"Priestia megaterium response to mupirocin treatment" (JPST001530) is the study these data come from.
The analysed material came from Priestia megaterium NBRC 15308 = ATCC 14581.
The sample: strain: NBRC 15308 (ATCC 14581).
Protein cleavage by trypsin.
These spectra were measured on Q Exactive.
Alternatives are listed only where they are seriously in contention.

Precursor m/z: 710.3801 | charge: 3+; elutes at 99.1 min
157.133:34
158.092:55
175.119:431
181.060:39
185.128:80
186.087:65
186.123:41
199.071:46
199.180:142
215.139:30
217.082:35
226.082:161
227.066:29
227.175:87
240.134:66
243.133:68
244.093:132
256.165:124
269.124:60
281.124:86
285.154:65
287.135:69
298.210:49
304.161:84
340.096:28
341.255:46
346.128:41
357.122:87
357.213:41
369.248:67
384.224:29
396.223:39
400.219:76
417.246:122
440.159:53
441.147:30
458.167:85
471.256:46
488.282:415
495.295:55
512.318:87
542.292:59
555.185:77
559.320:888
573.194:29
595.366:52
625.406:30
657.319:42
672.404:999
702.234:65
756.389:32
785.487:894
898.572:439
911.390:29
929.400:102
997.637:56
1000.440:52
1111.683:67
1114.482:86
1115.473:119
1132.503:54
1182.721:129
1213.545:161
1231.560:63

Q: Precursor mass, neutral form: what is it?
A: Using (m/z − 1.00728) × 3, the mass is 2128.118 Da.

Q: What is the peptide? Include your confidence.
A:
#1 ENMTDEKVANVLILAALER (almost certain)

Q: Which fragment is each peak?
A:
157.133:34 [int LA-CO]
158.092:55 [y1-NH3]
175.119:431 [y1]
181.060:39 [?]
185.128:80 [int LA]
186.087:65 [int AN]
186.123:41 [?]
199.071:46 [int TD-H2O]
199.180:142 [int LI-CO]
215.139:30 [int LE-CO]
217.082:35 [int TD]
226.082:161 [b2-H2O]
227.066:29 [b2-NH3]
227.175:87 [int LI]
240.134:66 [?]
243.133:68 [int LE]
244.093:132 [b2]
256.165:124 [int LAA]
269.124:60 [?]
281.124:86 [?]
285.154:65 [int VAN]
287.135:69 [y2-NH3]
298.210:49 [int ILA]
304.161:84 [y2]
340.096:28 [?]
341.255:46 [?]
346.128:41 [?]
357.122:87 [b3-H2O]
357.213:41 [int EKV]
369.248:67 [int ILAA]
384.224:29 [int VANV]
396.223:39 [?]
400.219:76 [y3-NH3]
417.246:122 [y3]
440.159:53 [?]
441.147:30 [?]
458.167:85 [b4-H2O]
471.256:46 [y4-NH3]
488.282:415 [y4]
495.295:55 [?]
512.318:87 [?]
542.292:59 [y5-NH3]
555.185:77 [?]
559.320:888 [y5]
573.194:29 [b5-H2O]
595.366:52 [?]
625.406:30 [?]
657.319:42 [?]
672.404:999 [y6]
702.234:65 [b6-H2O]
756.389:32 [?]
785.487:894 [y7]
898.572:439 [y8]
911.390:29 [?]
929.400:102 [b8-H2O]
997.637:56 [y9]
1000.440:52 [b9-H2O]
1111.683:67 [y10]
1114.482:86 [b10-H2O]
1115.473:119 [b10-NH3]
1132.503:54 [b10]
1182.721:129 [y11]
1213.545:161 [b11-H2O]
1231.560:63 [b11]

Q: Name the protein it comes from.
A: Ribonucleoside-diphosphate reductase (BG04_1875, A0A0B6AI11), residues 44 to 62.

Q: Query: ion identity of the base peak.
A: Identity of m/z 672.404: y6 - the last 6 residues (LAALER), charge 1+.